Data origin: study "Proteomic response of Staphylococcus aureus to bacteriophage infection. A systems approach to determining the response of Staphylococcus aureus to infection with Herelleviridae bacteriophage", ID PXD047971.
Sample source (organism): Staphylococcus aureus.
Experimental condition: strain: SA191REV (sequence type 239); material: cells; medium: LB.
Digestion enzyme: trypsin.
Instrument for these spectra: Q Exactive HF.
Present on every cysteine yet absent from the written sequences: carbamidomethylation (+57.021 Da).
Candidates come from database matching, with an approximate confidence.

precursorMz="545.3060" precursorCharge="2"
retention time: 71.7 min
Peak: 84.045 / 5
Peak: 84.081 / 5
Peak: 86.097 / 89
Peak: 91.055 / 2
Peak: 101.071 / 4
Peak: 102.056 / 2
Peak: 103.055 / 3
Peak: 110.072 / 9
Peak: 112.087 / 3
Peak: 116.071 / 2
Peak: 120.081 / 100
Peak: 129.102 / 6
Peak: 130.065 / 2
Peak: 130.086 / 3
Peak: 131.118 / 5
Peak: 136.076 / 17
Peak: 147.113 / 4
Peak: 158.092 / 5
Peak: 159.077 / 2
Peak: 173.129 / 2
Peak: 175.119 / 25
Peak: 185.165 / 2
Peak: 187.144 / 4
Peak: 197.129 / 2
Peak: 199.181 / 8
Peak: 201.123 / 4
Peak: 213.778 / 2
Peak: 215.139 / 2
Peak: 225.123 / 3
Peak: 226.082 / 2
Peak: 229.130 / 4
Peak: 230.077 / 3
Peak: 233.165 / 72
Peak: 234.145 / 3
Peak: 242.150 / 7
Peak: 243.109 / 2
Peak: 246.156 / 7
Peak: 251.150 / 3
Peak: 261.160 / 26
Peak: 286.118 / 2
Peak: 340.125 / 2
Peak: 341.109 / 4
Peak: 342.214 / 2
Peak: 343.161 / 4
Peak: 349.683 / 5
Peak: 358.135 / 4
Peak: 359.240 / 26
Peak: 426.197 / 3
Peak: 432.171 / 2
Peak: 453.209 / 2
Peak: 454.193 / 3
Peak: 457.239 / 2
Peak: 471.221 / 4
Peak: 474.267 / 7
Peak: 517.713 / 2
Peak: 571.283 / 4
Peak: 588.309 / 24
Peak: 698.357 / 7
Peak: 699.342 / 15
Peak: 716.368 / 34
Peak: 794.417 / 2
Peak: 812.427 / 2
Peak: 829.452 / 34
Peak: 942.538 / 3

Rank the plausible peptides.
FLIQNDLAR, very strong

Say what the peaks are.
  84.045 imm(Q-NH3)
  86.097 imm(L/I)
  101.071 imm(Q)
  112.087 imm(R-NH3)
  120.081 imm(F)
  158.092 y1-NH3
  175.119 y1
  229.130 y2-NH3
  230.077 ND internal
  233.165 a2
  242.150 IQ internal
  243.109 QN internal
  246.156 y2
  261.160 b2
  342.214 y3-NH3
  343.161 NDL internal
  349.683 y6-H2O++
  358.135 QND internal
  359.240 y3
  457.239 y4-NH3
  471.221 IQND internal
  474.267 y4
  571.283 y5-NH3
  588.309 y5
  698.357 y6-H2O
  699.342 y6-NH3
  716.368 y6
  812.427 y7-NH3
  829.452 y7
  942.538 y8

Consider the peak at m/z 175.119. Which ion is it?
m/z 175.119 is identified as y1, representing the last residue (R), charge 1+.

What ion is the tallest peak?
At m/z 120.081: imm(F), corresponding to the immonium ion of phenylalanine.

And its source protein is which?
Ribosome biogenesis GTPase A (QU38_12560, A0AA40JKZ4), residues 212 to 220 (shared; other genes: 1).

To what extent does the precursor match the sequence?
Against the calculated m/z of 545.3062, the error is -0.4 ppm.